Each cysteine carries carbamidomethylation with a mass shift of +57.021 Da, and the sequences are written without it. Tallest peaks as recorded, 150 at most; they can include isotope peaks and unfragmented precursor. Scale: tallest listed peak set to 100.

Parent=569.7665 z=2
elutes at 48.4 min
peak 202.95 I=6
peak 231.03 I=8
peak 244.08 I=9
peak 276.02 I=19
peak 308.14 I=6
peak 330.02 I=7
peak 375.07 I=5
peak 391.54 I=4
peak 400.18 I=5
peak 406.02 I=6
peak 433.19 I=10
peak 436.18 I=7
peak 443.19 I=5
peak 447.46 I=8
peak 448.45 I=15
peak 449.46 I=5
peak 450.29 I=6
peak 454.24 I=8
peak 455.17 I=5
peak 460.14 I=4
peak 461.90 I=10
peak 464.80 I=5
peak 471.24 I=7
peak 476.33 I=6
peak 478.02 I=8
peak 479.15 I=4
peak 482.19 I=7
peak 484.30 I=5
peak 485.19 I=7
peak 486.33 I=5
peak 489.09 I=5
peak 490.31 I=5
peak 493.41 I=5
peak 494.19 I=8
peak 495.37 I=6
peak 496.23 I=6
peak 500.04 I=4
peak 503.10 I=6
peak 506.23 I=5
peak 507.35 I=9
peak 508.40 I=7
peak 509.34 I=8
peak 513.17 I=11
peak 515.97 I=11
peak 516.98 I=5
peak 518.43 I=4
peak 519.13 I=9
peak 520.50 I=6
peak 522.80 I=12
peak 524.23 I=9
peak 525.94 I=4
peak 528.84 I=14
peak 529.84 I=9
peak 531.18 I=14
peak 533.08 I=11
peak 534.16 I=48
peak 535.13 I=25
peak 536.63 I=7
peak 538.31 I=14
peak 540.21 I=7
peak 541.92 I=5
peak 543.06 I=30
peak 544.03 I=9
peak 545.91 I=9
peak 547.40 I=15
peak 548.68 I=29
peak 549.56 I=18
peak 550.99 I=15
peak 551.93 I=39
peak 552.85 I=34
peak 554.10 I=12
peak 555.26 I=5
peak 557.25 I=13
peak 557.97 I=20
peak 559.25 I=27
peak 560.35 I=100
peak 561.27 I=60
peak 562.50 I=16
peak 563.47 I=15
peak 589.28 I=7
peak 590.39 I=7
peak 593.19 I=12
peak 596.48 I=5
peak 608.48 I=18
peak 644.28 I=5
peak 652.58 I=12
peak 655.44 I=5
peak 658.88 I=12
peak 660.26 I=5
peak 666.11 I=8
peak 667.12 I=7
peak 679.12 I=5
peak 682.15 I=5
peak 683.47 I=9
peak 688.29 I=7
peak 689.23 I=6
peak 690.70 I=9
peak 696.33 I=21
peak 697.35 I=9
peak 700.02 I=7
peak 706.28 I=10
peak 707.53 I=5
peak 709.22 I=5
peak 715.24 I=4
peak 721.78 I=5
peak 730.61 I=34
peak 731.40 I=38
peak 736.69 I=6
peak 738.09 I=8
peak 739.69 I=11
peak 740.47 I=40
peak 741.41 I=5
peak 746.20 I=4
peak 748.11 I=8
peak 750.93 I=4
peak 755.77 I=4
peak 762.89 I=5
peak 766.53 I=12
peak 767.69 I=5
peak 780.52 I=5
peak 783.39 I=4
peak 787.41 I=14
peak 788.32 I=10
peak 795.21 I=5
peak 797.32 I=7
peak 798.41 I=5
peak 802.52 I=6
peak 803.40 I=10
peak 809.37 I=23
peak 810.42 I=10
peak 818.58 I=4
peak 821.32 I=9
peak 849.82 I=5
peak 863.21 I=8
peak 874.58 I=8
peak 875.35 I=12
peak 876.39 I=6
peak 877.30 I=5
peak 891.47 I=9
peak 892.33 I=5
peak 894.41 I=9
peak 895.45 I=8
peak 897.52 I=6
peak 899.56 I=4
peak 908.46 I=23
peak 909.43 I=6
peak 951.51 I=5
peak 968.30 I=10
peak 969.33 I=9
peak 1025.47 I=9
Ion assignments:
- 276.02: y2
- 478.02: y4
- 593.19: y5
- 706.28: y6
- 821.32: y7
- 968.30: y8
- 1025.47: y9
- 433.19: b4
- 688.29: y6-H2O
- 560.35: prec-H2O++
Interpretation: IGFDLDSDEK
Assignment confidence: near certain
Monoisotopic mass: 1137.5190 Da
Precursor mass error: -0.5 ppm
Share of listed intensity explained: 12%
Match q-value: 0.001
Residues the ladder does not order: S7-D8, E9-K10

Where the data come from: For digestion, trypsin was used. Precursor fragmentation: CID. Expect fragment mass errors of up to 0.5 m/z.